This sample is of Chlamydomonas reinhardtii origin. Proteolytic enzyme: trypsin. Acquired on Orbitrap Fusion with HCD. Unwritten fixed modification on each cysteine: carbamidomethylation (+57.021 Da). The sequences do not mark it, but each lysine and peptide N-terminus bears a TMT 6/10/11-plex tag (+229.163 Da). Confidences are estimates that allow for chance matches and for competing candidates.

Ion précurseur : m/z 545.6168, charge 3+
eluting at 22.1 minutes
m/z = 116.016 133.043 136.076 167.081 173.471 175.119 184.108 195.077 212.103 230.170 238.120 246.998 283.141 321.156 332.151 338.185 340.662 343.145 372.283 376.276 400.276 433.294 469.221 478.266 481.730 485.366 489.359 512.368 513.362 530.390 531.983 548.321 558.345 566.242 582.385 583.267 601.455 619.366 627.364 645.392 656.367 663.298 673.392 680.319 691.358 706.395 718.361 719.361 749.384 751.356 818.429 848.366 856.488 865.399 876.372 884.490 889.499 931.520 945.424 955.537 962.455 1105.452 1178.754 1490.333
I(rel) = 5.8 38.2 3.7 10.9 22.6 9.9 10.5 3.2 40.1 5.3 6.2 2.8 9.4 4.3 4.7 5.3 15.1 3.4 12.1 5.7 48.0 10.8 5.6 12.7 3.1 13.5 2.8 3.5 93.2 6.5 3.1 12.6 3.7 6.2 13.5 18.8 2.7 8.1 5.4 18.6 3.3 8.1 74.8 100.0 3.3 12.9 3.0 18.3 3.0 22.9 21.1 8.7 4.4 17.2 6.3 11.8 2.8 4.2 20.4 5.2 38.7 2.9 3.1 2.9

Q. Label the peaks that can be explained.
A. y1 (175.12), y2 (338.19), y3 (469.22), y4 (583.27), y5 (680.32), y5++ (340.66), y6 (751.36), y7 (865.40), y8 (962.46), y8++ (481.73), b2 (400.28), b3 (513.36), b4 (673.39), b6 (884.49), y2-NH3 (321.16), y4-NH3 (566.24), y5-NH3 (663.30), y5-NH3++ (332.15), y7-NH3 (848.37), y8-NH3 (945.42), y9-NH3 (1105.45), a2 (372.28), a3 (485.37), a4 (645.39), a6 (856.49), internal PN-CO (184.11), internal PN (212.10), internal PNA (283.14), internal PNM (343.15), imm C(cam) (133.04), imm Y (136.08), tag ion (230.17)

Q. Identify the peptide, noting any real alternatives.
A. GLLCPNAPNMYR (99%)

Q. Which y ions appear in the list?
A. y1, y2, y3, y4, y5, y6, y7 and y8.

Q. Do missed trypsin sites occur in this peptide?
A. Zero.